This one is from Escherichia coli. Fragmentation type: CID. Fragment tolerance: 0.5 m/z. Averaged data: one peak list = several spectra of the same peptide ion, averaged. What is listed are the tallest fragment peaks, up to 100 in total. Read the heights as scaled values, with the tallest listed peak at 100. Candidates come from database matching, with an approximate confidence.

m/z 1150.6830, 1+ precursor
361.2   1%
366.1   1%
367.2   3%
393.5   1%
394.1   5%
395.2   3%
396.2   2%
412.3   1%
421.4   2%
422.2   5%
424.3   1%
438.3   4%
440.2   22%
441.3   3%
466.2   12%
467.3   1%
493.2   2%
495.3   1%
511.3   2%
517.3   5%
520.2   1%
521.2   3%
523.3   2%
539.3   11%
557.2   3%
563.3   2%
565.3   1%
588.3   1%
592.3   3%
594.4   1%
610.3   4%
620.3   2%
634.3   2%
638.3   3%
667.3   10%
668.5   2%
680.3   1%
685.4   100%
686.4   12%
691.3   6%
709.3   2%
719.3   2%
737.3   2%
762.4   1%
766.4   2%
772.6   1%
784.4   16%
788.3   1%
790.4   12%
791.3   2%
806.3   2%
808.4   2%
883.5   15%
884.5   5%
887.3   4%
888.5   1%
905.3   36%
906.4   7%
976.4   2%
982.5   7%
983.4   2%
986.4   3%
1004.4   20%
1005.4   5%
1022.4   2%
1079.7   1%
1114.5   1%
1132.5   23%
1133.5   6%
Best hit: APVVVPAGVDVK
Confidence: almost certain
Elemental formula: C53H91N13O15
Calculated mass: 1149.6758 Da
Explained intensity: 65%
Bond coverage: 7 of 11
Taxon: Escherichia coli
Residues whose order the peaks leave open: A1-P2, P6-V9
Labelled peaks: b5 at 466.2 | b5 M+1 at 467.3 | y7-18 at 667.3 | y7 at 685.4 | y7 M+1 at 686.4 | y8 at 784.4 | b9 at 790.4 | b9 M+1 at 791.3 | y9 at 883.5 | y9 M+1 at 884.5 | b10 at 905.3 | b10 M+1 at 906.4 | y10 at 982.5 | y10 M+1 at 983.4 | b11 at 1004.4 | b11 M+1 at 1005.4 | parent-18 at 1132.5